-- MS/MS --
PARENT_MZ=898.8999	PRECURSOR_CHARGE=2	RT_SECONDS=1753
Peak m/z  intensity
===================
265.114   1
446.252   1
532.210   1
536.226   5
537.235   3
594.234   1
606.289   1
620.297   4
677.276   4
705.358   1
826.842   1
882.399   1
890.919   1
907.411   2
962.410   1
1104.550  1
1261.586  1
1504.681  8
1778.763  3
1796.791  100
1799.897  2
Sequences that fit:
- YEKDPQEATDYFYK [90%]
Theoretical neutral mass: 1795.7941 Da
Backbone bonds with an ion: 4 of 13
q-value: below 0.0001
Observed mass: 1795.785 Da
Order taken from the database: Y1-E2, K3-D4, P5-E7, A8-D10, Y11-K14
Peak assignments: y4 (620.297), y7 (907.411), y10 (1261.586), y12 (1504.681), b4 (536.226), a2 (265.114), p (1796.791)

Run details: The protease here was trypsin.